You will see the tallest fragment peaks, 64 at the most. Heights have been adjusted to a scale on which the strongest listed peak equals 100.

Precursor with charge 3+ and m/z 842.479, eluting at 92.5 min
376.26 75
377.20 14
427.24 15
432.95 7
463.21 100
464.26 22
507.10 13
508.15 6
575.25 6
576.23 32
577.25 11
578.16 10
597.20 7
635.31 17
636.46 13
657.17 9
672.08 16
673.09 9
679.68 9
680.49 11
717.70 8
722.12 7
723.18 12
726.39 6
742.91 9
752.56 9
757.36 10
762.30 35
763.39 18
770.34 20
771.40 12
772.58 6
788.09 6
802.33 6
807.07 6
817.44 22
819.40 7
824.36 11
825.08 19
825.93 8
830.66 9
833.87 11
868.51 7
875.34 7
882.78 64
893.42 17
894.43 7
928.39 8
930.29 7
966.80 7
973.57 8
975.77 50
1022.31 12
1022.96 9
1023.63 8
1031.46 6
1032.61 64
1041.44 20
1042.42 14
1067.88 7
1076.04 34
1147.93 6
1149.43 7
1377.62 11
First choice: [TMT6plex]-IGGSILASLSTFQQMWISK[TMT6plex]
Match probability: 99%
Other possibilities: none
Mods: a TMT 6/10/11-plex tag on the N-terminus and a TMT 6/10/11-plex tag on K19; Formula: C110[13C]8H191N25[15N]2O31S; Calculated mass: 2524.4129 Da; Share of listed intensity explained: 59%; Cleavages seen: 10 of 18; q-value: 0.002; Peptide ends: one end was not made by the enzyme; Residues the ladder does not order: I1-I5, A7-S8, S10-F12
Fragment annotation:
376.26 75 y1
377.20 14 y1 isotope
427.24 15 ?
432.95 7 ?
463.21 100 y2
464.26 22 y2 isotope
507.10 13 ?
508.15 6 ?
575.25 6 y7^2
576.23 32 y3
577.25 11 y3 isotope
578.16 10 ?
597.20 7 ?
635.31 17 ?
636.46 13 ?
657.17 9 b5
672.08 16 ?
673.09 9 ?
679.68 9 ?
680.49 11 ?
717.70 8 ?
722.12 7 ?
723.18 12 ?
726.39 6 ?
742.91 9 y10^2
752.56 9 ?
757.36 10 ?
762.30 35 y4
763.39 18 y4 isotope
770.34 20 b6
771.40 12 b6 isotope
772.58 6 ?
788.09 6 ?
802.33 6 ?
807.07 6 ?
817.44 22 ?
819.40 7 ?
824.36 11 ?
825.08 19 ?
825.93 8 ?
830.66 9 ?
833.87 11 y12-18^2
868.51 7 ?
875.34 7 y5-18
882.78 64 b15^2
893.42 17 y5
894.43 7 y5 isotope
928.39 8 b8
930.29 7 ?
966.80 7 ?
973.57 8 ?
975.77 50 b16^2
1022.31 12 ?
1022.96 9 b17-18^2
1023.63 8 ?
1031.46 6 ?
1032.61 64 ?
1041.44 20 b9
1042.42 14 b9 isotope
1067.88 7 ?
1076.04 34 b18^2
1147.93 6 ?
1149.43 7 y7
1377.62 11 ?

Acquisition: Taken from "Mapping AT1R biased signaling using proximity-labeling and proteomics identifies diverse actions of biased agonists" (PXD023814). Organism(s): Homo sapiens. Doxycycline-induced AT1R-APEX cells, biotin-phenol/H2O2 labeling, TCA precipitation, streptavidin enrichment, LysC/trypsin on-bead digestion, SL-TMT labeling and pooling, Sep-Pak C18; Orbitrap Fusion / Fusion Lumos LC-MS/MS. Digestion was done with trypsin. For these spectra the fragmentation method was CID. Fragment m/z values are accurate only to about 0.5.